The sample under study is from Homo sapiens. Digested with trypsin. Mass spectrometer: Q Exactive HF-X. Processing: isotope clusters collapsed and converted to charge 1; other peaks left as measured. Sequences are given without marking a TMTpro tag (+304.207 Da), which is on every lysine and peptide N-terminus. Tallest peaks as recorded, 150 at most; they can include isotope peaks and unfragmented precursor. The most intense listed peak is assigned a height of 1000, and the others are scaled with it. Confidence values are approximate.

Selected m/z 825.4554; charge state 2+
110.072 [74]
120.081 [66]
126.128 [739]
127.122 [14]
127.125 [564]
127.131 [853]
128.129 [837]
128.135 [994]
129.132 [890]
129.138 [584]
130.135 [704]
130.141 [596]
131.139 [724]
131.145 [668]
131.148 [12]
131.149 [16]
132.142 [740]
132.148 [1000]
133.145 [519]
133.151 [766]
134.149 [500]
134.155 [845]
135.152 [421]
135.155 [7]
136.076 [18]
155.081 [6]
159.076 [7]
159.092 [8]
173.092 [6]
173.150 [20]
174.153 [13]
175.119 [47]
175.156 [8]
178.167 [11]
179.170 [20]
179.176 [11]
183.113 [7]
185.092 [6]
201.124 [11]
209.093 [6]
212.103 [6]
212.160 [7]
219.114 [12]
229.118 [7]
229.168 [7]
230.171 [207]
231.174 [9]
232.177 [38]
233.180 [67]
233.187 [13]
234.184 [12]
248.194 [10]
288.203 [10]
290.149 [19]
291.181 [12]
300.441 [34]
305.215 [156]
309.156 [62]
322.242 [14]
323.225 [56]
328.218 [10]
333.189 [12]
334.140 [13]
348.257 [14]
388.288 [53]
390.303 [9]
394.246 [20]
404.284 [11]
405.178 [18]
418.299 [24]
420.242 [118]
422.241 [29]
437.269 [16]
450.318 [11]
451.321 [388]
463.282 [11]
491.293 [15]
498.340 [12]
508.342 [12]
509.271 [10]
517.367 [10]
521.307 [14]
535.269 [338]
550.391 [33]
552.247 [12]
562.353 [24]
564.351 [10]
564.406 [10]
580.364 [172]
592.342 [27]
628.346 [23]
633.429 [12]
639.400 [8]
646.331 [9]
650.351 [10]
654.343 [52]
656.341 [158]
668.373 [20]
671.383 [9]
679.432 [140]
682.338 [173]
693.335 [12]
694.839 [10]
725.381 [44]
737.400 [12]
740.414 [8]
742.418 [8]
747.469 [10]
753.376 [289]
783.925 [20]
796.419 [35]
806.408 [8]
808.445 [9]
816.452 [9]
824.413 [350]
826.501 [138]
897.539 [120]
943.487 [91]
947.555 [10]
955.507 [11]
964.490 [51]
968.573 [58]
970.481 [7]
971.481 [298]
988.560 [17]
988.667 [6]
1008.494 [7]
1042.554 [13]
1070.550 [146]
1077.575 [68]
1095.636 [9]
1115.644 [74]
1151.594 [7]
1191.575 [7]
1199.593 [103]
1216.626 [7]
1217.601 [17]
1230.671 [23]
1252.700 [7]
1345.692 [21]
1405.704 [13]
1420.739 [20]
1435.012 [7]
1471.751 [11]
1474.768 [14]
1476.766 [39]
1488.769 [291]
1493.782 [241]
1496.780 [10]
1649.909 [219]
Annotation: 451.32 -> y1; 580.36 -> y2; 679.43 -> y3; 897.54 -> y5; 968.57 -> y6; 1115.64 -> y7; 1230.67 -> y8; 420.24 -> b1; 535.27 -> b2; 682.34 -> b3; 753.38 -> b4; 971.48 -> b6; 1070.55 -> b7; 1199.59 -> b8; 562.35 -> y2-H2O; 806.41 -> b5-H2O; 654.34 -> a3; 725.38 -> a4; 943.49 -> a6; 1042.55 -> a7; 816.45 -> p-H2O^2; 1649.91 -> p; 201.12 -> internal VE-CO; 219.11 -> internal FA; 229.12 -> internal VE; 290.15 -> internal FAA; 334.14 -> internal DFA; 405.18 -> internal DFAA; 120.08 -> imm. F; 305.22 -> tag ion; 126.13 -> reporter ion; 127.12 -> reporter ion; 127.13 -> reporter ion; 127.13 -> reporter ion; 128.13 -> reporter ion; 128.14 -> reporter ion; 129.13 -> reporter ion; 129.14 -> reporter ion; 130.14 -> reporter ion; 130.14 -> reporter ion; 131.14 -> reporter ion; 131.15 -> reporter ion; 131.15 -> reporter ion; 131.15 -> reporter ion; 132.14 -> reporter ion; 132.15 -> reporter ion; 133.15 -> reporter ion; 133.15 -> reporter ion; 134.15 -> reporter ion; 134.16 -> reporter ion; 135.15 -> reporter ion; 135.16 -> reporter ion
Candidates: {"DDFAAFVEK": "confident, 99%"}
Modified residues: only the fixed ones
Elemental formula: C64[13C]14H118N12[15N]4O22
Monoisotopic mass: 1648.8958 Da
Mass error: +0.3 ppm
Backbone bonds with an ion: 7 of 8
From protein: Albumin (ALB, P02768)
Protein positions: 573-581
Neutral mass: 1648.896 Da
Cleavage: one end was not made by the enzyme
Order not fixed by the main ion series: A5-F6